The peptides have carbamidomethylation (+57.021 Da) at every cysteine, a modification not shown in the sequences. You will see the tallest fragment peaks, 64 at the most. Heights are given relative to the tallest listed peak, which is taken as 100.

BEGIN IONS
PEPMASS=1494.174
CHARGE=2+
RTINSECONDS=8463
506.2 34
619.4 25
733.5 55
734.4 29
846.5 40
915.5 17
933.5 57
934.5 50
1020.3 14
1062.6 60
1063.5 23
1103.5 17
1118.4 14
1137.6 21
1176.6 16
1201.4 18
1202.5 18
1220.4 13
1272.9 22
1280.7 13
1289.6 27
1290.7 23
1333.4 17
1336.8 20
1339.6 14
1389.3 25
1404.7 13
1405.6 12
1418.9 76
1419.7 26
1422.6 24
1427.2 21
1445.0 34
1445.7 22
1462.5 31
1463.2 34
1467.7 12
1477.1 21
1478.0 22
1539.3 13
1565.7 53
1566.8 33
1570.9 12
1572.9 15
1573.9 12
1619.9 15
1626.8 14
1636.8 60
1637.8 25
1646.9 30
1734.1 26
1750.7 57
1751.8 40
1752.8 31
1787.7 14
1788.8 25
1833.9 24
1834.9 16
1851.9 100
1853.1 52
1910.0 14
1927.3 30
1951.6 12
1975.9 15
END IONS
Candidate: VSELYDNEWTNAM(ox)ENLESLNITEEK
Match confidence: 99%
Modifications: oxidation on M13
Calculated mass: 2986.3390 Da
Intensity explained: 52%
Bonds covered: 13 of 24
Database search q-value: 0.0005
Protein's organism: Magallana gigas
Neutral mass: 2986.333 Da
Labelled peaks:
1851.9  y16
1636.8  y14
1062.6  y9
1750.7  y15
933.5  y8
733.5  y6
1565.7  y13
846.5  y7
1751.8  y15 iso1
1445.0  y24++
506.2  y4
1566.8  y13 iso1
734.4  y6 iso1
1289.6  y11
619.4  y5
1637.8  y14 iso1
1422.6  b12
1833.9  y16-H2O
1063.5  y9 iso1
1290.7  y11 iso1
1336.8  y22++
915.5  y8-H2O
1333.4  b11-H2O
1118.4  b9-H2O
1220.4  b10-NH3
1404.7  b12-H2O

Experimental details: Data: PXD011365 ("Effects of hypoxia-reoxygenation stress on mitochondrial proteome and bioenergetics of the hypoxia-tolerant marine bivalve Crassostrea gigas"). organism=Magallana gigas. The sample: material: gill mitochondria; extract: phosphoprotein-enriched mitochondrial proteins. The digesting enzyme was trypsin. Fragmentation | CID. Fragment masses are of low resolution, good to about 0.5 m/z.